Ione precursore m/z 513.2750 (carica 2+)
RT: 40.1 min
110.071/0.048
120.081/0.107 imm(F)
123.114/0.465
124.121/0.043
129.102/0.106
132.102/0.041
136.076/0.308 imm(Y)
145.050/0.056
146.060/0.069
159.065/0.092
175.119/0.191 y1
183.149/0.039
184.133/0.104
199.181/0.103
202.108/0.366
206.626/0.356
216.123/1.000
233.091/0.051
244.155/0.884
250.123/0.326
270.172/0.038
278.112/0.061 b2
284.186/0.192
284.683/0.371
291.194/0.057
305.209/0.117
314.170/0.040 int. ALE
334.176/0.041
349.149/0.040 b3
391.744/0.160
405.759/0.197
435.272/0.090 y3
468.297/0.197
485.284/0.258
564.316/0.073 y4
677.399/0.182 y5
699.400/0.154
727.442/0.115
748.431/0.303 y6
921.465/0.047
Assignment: NYALELFR (confidence 0.99)
Modified residues: none; Monoisotopic mass: 1024.5342 Da; Matched intensity: 19%; Bonds covered: 5 of 7

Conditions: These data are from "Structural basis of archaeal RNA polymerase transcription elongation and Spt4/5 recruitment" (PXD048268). The analysed material came from Pyrococcus furiosus. Experimental condition: material: His-tag affinity eluate from cell lysate; genotype: His-tagged rpoD (RNA polymerase subunit D); treatment: pulldown bait: His-tagged RNA polymerase; time: 12 hours growth; medium: half-strength SME with yeast extract, peptone, pyruvate; setting: 95 °C, anaerobic. Peptides were generated by digestion with trypsin. MS/MS acquired on Q Exactive HF.